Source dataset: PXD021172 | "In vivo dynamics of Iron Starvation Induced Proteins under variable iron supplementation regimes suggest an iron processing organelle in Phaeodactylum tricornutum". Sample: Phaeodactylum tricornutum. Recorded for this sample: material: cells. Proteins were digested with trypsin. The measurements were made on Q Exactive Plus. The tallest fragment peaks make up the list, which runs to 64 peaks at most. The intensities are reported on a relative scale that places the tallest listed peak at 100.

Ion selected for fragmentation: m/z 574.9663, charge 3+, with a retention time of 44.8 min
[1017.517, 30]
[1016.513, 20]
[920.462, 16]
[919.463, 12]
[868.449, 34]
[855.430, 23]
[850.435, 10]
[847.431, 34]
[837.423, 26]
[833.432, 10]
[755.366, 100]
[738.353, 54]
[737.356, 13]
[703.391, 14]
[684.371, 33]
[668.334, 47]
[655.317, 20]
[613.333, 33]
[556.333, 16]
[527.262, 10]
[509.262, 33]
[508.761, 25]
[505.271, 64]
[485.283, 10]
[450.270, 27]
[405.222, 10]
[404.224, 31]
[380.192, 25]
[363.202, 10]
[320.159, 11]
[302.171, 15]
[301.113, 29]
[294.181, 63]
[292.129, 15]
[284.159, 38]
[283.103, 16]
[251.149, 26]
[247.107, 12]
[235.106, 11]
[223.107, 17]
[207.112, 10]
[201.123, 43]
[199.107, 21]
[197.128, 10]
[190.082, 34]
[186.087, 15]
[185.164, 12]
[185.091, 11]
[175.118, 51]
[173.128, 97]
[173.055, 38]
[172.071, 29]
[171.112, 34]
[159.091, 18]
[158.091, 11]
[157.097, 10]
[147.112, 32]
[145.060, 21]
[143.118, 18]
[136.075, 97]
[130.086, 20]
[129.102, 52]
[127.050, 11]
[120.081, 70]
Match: IHEFGATVLSYTSAAR
Probability: 99%
PTMs: none | Molecular formula: C77H119N21O24 | Theoretical neutral mass: 1721.8737 Da | Error: +2.0 ppm | Matched intensity: 39% | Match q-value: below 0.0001 | Observed mass: 1721.877 Da
Annotation: 120.08 imm(F), 136.08 imm(Y), 158.09 y1-NH3, 175.12 y1, 251.15 b2, 380.19 b3, 404.22 y4, 505.27 y5, 527.26 b4, 655.32 b6, 668.33 y6, 737.36 y7-H2O, 738.35 b7-H2O, 755.37 y7, 837.42 b8-H2O, 850.44 y8-H2O, 855.43 b8, 868.45 y8
Another precursor seems to contribute: DGQYAYGVFK, charge 2, m/z 574.27; its peaks: 147.11 y1, 173.06 b2, 294.18 y2, 301.11 b3, 450.27 y4, 613.33 y5, 684.37 y6, 847.43 y7